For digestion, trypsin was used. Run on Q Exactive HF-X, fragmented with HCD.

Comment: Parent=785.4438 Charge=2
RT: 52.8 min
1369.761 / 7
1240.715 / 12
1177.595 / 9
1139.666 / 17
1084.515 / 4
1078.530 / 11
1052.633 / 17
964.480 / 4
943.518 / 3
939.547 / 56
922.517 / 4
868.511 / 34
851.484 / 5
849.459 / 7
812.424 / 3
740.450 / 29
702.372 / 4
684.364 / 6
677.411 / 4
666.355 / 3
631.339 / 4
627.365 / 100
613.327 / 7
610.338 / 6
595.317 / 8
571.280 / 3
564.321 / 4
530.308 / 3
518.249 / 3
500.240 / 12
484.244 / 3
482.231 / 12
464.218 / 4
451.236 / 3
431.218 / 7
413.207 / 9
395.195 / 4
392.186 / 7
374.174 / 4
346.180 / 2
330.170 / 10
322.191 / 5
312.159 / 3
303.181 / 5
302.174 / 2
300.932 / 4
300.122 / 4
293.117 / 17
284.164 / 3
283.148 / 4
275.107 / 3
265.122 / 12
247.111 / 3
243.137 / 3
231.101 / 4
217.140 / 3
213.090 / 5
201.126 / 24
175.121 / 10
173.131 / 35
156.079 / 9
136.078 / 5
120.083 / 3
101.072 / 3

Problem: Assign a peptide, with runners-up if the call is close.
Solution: SIETSLAQIPNLQR, 0.99

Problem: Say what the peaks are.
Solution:
imm. Q 101.072
a2 173.131
y1 175.121
b2 201.126
int ET-H2O 213.090
int ET 231.101
int IE 243.137
a3 302.174
y2 303.181
b3-H2O 312.159
b3 330.170
b4-H2O 413.207
b4 431.218
b5-H2O 500.240
b5 518.249
y4 530.308
y5-NH3 610.338
b6-H2O 613.327
y5 627.365
b6 631.339
b7-H2O 684.364
b7 702.372
y6 740.450
b8-H2O 812.424
y7-NH3 851.484
y7 868.511
y8-NH3 922.517
y8 939.547
b9 943.518
y9 1052.633
y10 1139.666
y11 1240.715
y12 1369.761
Apparently also in the isolation window: EYVVNDGDIIEFR [z=2] - b2 293.117, y2 322.191, b3 392.186, y3 451.236, y4 564.321, y5 677.411, y7 849.459, y8 964.480, y9 1078.530, y10 1177.595